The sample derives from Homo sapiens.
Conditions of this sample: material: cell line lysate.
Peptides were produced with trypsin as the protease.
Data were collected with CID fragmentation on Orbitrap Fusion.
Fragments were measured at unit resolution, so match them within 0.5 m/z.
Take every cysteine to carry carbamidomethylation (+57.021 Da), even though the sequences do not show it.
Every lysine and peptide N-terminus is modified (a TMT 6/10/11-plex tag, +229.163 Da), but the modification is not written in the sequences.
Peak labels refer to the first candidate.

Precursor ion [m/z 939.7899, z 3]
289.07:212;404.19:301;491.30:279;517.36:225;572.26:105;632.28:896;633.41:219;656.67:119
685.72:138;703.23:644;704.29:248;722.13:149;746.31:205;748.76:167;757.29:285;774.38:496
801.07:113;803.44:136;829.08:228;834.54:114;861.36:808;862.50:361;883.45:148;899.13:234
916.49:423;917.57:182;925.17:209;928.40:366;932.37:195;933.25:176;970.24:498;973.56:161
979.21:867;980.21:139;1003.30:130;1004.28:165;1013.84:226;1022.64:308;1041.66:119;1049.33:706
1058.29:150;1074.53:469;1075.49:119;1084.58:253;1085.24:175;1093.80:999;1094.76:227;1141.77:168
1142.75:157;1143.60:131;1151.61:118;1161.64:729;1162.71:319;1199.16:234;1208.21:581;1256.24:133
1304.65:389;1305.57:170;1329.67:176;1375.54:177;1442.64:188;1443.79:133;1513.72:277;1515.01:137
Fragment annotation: 289.07: y2, 404.19: y3, 517.36: y4, 632.28: y5, 703.23: y6, 774.38: y7, 861.36: y8, 932.37: y9, 1304.65: y13, 1375.54: y14, 829.08: y17++, 491.30: b2, 746.31: b5, 803.44: b6, 916.49: b7, 973.56: b8, 1074.53: b9, 1161.64: b10, 1329.67: b12, 1442.64: b13, 722.13: b13++, 1513.72: b14, 979.21: b19++, 1022.64: b20++, 1058.29: b21++, 1093.80: b22++, 834.54: b16-H2O++, 899.13: b17-H2O++, 970.24: b19-H2O++, 1084.58: b22-H2O++, 1256.24: b25-H2O++, 757.29: b14++ or y7-NH3, 633.41: y5 13C, 704.29: y6 13C, 862.50: y8 13C, 917.57: b7 13C, 1075.49: b9 13C, 1162.71: b10 13C, 1305.57: y13 13C, 1443.79: b13 13C
Leading candidate: CTPGTGLGTSPALAGDEAASAADLDNR (secure, 99%)
Chemical formula: C112[13C]4H190N33[15N]O45S
Backbone bonds with an ion: 18 of 26
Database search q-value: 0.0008
Protein: Insulin receptor substrate 1 (IRS1, P35568)
Protein positions: 494-520
Order taken from the database: C1-T2, P3-T5, P11-A12, G15-A18, N26-R27